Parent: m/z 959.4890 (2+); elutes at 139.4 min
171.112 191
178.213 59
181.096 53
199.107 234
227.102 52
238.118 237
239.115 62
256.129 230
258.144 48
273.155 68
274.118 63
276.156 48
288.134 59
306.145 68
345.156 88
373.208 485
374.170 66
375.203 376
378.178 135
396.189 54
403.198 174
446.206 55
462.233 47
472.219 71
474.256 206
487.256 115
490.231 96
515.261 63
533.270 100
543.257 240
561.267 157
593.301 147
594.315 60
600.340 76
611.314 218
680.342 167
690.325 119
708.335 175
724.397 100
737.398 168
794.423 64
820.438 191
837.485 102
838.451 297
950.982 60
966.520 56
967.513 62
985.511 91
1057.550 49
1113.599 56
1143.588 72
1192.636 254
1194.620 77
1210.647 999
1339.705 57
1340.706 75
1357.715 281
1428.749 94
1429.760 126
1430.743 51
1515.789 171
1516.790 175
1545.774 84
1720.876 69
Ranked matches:
#1 PTGFSAFPFELLHTPEK (confidence 0.99)
PTMs: none
Elemental formula: C92H132N20O25
Theoretical neutral mass: 1916.9672 Da
Backbone bonds with an ion: 14 of 16
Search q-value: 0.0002
Neutral mass: 1916.963 Da
Peptide ends: one end was not made by the enzyme
Order not shown by the fragments: P1-T2, E16-K17
Labelled peaks:
171.112 191 a2
178.213 59 ?
181.096 53 b2-H2O
199.107 234 b2
227.102 52 internal-PE
238.118 237 b3-H2O
239.115 62 internal-HT
256.129 230 b3
258.144 48 y2-H2O
273.155 68 ?
274.118 63 ?
276.156 48 y2
288.134 59 internal-TGF-H2O
306.145 68 internal-TGF
345.156 88 ?
373.208 485 y3
374.170 66 internal-PFE
375.203 376 a4
378.178 135 ?
396.189 54 ?
403.198 174 b4
446.206 55 ?
462.233 47 a5
472.219 71 b5-H2O
474.256 206 y4
487.256 115 internal-PFEL
490.231 96 b5
515.261 63 ?
533.270 100 a6
543.257 240 b6-H2O
561.267 157 b6
593.301 147 y5-H2O
594.315 60 ?
600.340 76 internal-PFELL
611.314 218 y5
680.342 167 a7
690.325 119 b7-H2O
708.335 175 b7
724.397 100 y6
737.398 168 internal-PFELLH
794.423 64 ?
820.438 191 ?
837.485 102 y7
838.451 297 ?
950.982 60 parent-NH3^2
966.520 56 y8
967.513 62 ?
985.511 91 ?
1057.550 49 ?
1113.599 56 y9
1143.588 72 ?
1192.636 254 y10-H2O
1194.620 77 ?
1210.647 999 y10
1339.705 57 y11-H2O
1340.706 75 y11-H2O 13C
1357.715 281 y11
1428.749 94 y12
1429.760 126 y12 13C
1430.743 51 ?
1515.789 171 y13
1516.790 175 y13 13C
1545.774 84 b14
1720.876 69 ?

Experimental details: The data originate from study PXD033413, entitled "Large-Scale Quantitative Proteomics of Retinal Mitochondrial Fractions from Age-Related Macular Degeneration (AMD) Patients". The biological source of the sample is Homo sapiens. Recorded for this sample: material: retinal pigment epithelium, organelle-enriched fraction; clinical group: no AMD (Minnesota Grading System stage 1). The protease here was trypsin. The mass spectrometer was Orbitrap Fusion Lumos.